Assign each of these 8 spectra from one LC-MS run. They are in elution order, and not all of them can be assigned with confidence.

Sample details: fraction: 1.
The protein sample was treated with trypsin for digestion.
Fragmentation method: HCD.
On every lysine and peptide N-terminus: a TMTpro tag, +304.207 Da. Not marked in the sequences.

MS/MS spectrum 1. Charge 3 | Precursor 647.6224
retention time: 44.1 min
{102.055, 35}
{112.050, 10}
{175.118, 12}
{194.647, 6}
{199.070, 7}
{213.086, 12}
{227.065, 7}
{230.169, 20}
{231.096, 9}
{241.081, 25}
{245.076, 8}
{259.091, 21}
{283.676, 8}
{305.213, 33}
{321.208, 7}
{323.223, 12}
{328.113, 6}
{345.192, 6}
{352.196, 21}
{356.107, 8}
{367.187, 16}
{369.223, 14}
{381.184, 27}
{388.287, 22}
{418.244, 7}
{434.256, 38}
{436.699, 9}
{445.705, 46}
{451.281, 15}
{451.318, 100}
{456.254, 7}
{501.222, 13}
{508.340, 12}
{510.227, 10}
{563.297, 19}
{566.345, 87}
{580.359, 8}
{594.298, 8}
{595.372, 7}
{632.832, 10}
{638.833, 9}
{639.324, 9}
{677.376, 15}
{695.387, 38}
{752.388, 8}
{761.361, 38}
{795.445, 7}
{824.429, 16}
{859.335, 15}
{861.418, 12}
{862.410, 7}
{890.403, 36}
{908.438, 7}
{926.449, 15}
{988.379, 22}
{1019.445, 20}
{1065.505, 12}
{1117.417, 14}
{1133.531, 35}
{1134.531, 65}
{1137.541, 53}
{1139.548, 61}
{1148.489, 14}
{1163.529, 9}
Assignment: EET(ph)DEEEEDK (prob. 0.99)
Formula: C64[13C]14H124N13[15N]4O37P | Theoretical neutral mass: 1939.8433 Da | Backbone bonds with an ion: 8 of 9 | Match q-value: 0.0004 | Order not shown by the fragments: T3-D4
Identified fragments: 451.32 y1, 566.35 y2, 695.39 y3, 761.36 b4-H3PO4, 434.26 b1, 890.40 b5-H3PO4, 102.06 immonium E, 305.21 intact tag, 988.38 b5, 1019.45 b6-H3PO4, 563.30 b2, 824.43 y4, 859.34 b4, 677.38 y3-H2O, 1117.42 b6, 1148.49 b7-H3PO4, 283.68 y2++

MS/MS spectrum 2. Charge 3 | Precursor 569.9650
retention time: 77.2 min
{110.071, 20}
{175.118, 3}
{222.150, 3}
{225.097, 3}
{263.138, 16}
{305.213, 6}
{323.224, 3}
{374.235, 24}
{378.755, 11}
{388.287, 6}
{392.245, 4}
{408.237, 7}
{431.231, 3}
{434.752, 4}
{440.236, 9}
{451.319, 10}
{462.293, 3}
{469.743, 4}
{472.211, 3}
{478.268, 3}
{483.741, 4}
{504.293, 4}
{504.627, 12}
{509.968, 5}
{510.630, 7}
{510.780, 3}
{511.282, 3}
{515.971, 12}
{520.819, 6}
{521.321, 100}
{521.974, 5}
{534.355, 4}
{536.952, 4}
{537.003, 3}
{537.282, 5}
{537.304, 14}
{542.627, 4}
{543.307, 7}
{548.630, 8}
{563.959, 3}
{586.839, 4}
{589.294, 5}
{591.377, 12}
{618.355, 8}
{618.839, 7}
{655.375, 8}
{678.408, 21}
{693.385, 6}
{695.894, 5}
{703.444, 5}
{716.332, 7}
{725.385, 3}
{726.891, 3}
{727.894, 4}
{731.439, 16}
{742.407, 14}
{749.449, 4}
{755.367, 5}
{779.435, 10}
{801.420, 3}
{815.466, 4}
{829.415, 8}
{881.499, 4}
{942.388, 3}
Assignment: S(ph)PFLHSGM(ox)K (prob. 0.99)
Formula: C61[13C]14H121N14[15N]4O22PS | Theoretical neutral mass: 1706.8712 Da | Backbone bonds with an ion: 6 of 8 | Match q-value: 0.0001 | Order not shown by the fragments: P2-F3, G7-M8
Identified fragments: 678.41 y4-CH4SO, 110.07 immonium H, 731.44 b4-H3PO4, 742.41 y4, 537.30 parent-H3PO4+++, 591.38 y3-CH4SO, 451.32 y1, 440.24 y5++, 618.36 b3-H3PO4, 829.42 b4, 655.38 y3, 548.63 parent-CH4SO+++, 408.24 y5-CH4SO++, 618.84 y8++, 716.33 b3, 305.21 intact tag, 483.74 b5++, 586.84 y8-CH4SO++, 434.75 b5-H3PO4++, 815.47 y5-CH4SO, 534.36 y2-CH4SO, 478.27 b6-H3PO4++, 563.96 parent-H2O+++, 725.39 y4-NH3, 801.42 a4, 431.23 y5-H2O++, 472.21 b1

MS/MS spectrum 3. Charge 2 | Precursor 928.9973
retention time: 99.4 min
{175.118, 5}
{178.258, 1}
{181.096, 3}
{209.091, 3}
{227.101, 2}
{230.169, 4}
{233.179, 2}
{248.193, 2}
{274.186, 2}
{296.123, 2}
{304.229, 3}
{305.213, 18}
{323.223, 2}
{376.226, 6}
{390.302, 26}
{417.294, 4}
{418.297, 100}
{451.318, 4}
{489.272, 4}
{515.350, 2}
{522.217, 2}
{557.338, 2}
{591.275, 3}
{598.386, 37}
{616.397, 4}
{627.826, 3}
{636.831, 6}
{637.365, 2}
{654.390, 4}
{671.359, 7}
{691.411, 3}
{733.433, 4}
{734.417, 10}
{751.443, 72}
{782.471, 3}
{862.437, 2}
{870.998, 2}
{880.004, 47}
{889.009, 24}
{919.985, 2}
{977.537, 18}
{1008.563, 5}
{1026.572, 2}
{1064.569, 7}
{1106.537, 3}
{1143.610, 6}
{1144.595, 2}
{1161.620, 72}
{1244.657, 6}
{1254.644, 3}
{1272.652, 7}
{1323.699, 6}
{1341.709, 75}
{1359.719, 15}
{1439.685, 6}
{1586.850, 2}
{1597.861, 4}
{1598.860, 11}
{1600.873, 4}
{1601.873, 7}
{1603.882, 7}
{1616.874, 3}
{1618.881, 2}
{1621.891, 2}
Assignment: LPT(ph)PSPEPPPSVVR (prob. 0.99)
Formula: C75[13C]7H135N18[15N]2O26P | Theoretical neutral mass: 1855.9770 Da | Backbone bonds with an ion: 10 of 13 | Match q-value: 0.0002 | Order not shown by the fragments: P6-E7, P10-V12
Identified fragments: 418.30 b1, 1341.71 y13-H3PO4, 1161.62 y11, 751.44 y7, 880.00 parent-H3PO4++, 598.39 b3-H3PO4, 390.30 a1, 977.54 y9, 305.21 intact tag, 734.42 y7-NH3, 1064.57 y10, 671.36 y13-H3PO4++, 1244.66 y12-H3PO4, 1439.69 y13, 376.23 y7++, 1143.61 y11-H2O, 175.12 y1, 1008.56 b7-H3PO4, 489.27 y9++, 654.39 y6, 733.43 y7-H2O, 1106.54 b7, 782.47 b5-H3PO4, 209.09 PE-H2O internal, 862.44 b5-H2O, 274.19 y2, 637.37 y6-NH3, 1144.60 y11-NH3, 227.10 PE internal, 919.99 parent-H2O++, 515.35 b2, 557.34 y5

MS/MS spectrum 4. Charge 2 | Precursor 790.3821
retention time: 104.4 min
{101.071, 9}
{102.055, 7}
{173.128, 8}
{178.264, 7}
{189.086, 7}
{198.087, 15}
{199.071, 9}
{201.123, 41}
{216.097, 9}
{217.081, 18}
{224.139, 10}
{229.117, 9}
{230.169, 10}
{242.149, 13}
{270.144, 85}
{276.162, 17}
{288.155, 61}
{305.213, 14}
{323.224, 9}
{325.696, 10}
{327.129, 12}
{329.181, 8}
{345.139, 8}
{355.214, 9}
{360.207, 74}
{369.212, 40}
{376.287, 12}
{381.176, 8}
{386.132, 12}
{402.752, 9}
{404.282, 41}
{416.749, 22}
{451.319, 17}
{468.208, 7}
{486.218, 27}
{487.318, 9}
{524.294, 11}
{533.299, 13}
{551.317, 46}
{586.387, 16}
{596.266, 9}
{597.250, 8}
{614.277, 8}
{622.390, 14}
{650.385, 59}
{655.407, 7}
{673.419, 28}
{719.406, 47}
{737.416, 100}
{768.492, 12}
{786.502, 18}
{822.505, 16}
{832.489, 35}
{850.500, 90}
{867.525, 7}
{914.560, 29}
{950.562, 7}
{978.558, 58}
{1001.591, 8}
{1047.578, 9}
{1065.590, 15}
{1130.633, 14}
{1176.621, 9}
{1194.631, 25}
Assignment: VM(ox)VSIQSESS(ph)L (prob. 0.85) / VM(ox)VSIQSES(ph)SL (prob. 0.10)
Formula: C57[13C]7H112N13[15N]2O26PS | Theoretical neutral mass: 1578.7537 Da | Backbone bonds with an ion: 8 of 10 | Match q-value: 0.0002 | Order not shown by the fragments: S9-L11
Identified fragments (first sequence): 737.42 b4, 850.50 b5, 288.16 y3-H3PO4, 650.39 b3, 978.56 b6, 719.41 b4-H2O, 551.32 b2, 201.12 y2-H3PO4, 404.28 b1, 832.49 b5-H2O, 914.56 b6-CH4SO, 673.42 b4-CH4SO, 1194.63 b8, 786.50 b5-CH4SO, 217.08 SE internal, 822.51 a5, 586.39 b3-CH4SO, 198.09 QS-H2O internal, 1065.59 b7, 622.39 a3, 1130.63 b8-CH4SO, 305.21 intact tag, 242.15 IQ internal, 376.29 a1, 327.13 QSE-H2O internal, 386.13 y3, 487.32 b2-CH4SO, 1176.62 b8-H2O, 216.10 QS internal, 199.07 SE-H2O internal, 1047.58 b7-H2O, 101.07 immonium Q, 329.18 SIQ internal, 1001.59 b7-CH4SO, 345.14 QSE internal, 950.56 a6, 102.06 immonium E, 189.09 SE-CO internal

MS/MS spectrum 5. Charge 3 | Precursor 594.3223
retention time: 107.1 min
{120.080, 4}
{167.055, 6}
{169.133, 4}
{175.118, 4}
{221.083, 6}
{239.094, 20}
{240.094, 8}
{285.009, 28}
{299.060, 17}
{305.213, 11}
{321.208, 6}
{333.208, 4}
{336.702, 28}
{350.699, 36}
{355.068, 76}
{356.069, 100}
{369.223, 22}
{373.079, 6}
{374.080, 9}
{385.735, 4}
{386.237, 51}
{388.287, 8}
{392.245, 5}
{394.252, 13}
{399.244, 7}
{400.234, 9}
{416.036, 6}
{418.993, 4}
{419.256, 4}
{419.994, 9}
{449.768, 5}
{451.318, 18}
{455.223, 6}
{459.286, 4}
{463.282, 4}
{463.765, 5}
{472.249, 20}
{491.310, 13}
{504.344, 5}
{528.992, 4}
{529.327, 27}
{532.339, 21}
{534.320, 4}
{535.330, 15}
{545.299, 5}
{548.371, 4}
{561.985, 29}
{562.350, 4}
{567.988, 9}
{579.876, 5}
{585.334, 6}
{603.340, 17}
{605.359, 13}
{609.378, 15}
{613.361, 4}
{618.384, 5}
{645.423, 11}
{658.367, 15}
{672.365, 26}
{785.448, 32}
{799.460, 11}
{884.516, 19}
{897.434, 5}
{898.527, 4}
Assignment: SAAS(ph)PVVISIPERA (prob. 0.99)
Formula: C69[13C]7H131N18[15N]2O26P | Theoretical neutral mass: 1779.9457 Da | Backbone bonds with an ion: 8 of 13 | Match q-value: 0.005 | Order not shown by the fragments: S4-V6, P11-A14
Identified fragments: 785.45 y7, 672.37 y6, 472.25 y4, 884.52 y8, 603.34 b4-H3PO4, 799.46 b6-H3PO4, 305.21 intact tag, 455.22 y4-NH3, 585.33 y5, 897.43 b6, 392.25 b1, 534.32 b3, 463.28 b2, 898.53 b7-H3PO4

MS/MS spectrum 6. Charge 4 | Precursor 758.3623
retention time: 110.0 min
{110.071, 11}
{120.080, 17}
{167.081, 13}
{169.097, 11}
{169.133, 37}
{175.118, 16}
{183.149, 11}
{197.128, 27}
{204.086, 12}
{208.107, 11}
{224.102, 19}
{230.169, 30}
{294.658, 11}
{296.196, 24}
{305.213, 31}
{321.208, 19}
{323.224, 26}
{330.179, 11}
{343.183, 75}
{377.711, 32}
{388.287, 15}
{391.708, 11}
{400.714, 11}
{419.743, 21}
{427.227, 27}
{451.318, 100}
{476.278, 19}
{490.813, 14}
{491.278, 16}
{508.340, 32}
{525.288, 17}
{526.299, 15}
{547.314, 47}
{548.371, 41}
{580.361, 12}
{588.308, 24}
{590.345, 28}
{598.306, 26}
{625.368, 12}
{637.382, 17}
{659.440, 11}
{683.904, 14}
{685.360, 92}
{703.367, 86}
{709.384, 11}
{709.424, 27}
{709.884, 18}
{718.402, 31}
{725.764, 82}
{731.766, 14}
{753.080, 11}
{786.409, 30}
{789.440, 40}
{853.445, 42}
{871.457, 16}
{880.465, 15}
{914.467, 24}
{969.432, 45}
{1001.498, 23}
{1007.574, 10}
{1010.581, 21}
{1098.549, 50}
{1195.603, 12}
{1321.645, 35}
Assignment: GGGASS(ph)PAPVVFTVGS(ph)PPSGATPPQSTR (prob. 0.55) / GGGAS(ph)SPAPVVFTVGS(ph)PPSGATPPQSTR (prob. 0.35)
Identified fragments (first sequence): 685.36 y6, 703.37 b6-H3PO4, 343.18 y6++, 1098.55 y11, 547.31 b4, 969.43 b8, 1321.65 y14-H3PO4, 305.21 intact tag, 786.41 y7, 598.31 y12++, 296.20 PVV internal, 914.47 y9, 588.31 y5, 1001.50 y10, 476.28 b3, 120.08 immonium F, 871.46 b8-H3PO4, 175.12 y1, 1195.60 y12, 294.66 y5++

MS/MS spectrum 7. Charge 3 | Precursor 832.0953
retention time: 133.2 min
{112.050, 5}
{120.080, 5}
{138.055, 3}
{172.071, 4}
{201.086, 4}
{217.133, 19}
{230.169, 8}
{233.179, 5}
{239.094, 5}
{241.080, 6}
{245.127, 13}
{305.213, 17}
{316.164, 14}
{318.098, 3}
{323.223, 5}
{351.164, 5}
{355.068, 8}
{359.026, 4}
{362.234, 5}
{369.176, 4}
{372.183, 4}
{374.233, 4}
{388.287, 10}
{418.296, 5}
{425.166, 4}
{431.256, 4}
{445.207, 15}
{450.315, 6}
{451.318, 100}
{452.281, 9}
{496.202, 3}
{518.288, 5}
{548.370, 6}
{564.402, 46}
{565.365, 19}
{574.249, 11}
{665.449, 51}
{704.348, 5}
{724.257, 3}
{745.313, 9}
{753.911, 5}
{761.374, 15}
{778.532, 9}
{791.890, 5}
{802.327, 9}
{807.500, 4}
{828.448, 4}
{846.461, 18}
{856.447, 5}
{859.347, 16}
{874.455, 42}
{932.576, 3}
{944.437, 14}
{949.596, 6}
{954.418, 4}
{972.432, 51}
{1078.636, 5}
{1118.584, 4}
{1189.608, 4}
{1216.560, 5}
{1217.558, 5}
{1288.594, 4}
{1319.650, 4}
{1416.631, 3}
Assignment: GS(ph)SGEGLPFAEEGNLTIK (prob. 0.70) / GSS(ph)GEGLPFAEEGNLTIK (prob. 0.30)
Identified fragments (first sequence): 451.32 y1, 972.43 b7, 665.45 y3, 564.40 y2, 874.46 b7-H3PO4, 217.13 PF-CO internal, 305.21 intact tag, 859.35 b6, 761.37 b6-H3PO4, 445.21 PFAE internal, 316.16 PFA internal, 944.44 a7, 245.13 PF internal, 574.25 PFAEE internal, 778.53 y4, 802.33 b5, 949.60 y6, 120.08 immonium F, 704.35 b5-H3PO4, 362.23 b1, 1217.56 b9 isotope, 1078.64 y7, 1216.56 b9, 518.29 b3-H3PO4, 431.26 b2-H3PO4, 1189.61 b10-H3PO4, 954.42 b7-H2O, 1118.58 b9-H3PO4, 201.09 AE internal, 172.07 GN internal, 932.58 y6-NH3, 1416.63 b11

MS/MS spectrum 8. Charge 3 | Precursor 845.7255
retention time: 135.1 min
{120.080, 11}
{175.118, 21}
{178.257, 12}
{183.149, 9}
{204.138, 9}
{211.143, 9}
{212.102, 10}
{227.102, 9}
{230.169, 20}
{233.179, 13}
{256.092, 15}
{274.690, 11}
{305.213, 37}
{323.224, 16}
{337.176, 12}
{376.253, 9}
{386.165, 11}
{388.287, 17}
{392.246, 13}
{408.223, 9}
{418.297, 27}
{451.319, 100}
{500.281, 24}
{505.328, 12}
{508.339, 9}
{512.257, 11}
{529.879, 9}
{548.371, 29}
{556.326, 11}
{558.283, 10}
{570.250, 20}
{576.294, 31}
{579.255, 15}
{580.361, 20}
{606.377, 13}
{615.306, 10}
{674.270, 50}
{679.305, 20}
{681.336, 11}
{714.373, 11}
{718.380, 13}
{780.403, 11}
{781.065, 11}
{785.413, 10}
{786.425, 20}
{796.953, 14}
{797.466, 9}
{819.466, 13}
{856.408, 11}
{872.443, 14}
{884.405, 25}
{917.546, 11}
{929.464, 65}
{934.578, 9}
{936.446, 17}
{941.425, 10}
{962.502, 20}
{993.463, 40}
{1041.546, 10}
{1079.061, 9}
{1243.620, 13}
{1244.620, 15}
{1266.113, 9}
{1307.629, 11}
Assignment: SS(ph)DPLGDTASNLGSAVDELM(ox)R (prob. 0.85)
Formula: C94[13C]7H169N26[15N]2O43PS | Theoretical neutral mass: 2534.1532 Da | Backbone bonds with an ion: 9 of 20 | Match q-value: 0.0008 | Order not shown by the fragments: S2-D3, P4-L5, D7-A9, S10-L12, S14-V16, D17-M20
Identified fragments: 929.46 y9-CH4SO, 674.27 b3, 993.46 y9, 305.21 intact tag, 576.29 b3-H3PO4, 884.41 b5, 500.28 y4-CH4SO, 175.12 y1, 679.31 y5, 786.43 b5-H3PO4, 936.45 y8, 1244.62 y12-CH4SO isotope, 872.44 y8-CH4SO, 392.25 b1, 1243.62 y12-CH4SO, 1307.63 y12, 856.41 a5, 714.37 y6-CH4SO, 785.41 y7-CH4SO, 615.31 y5-CH4SO, 941.43 b6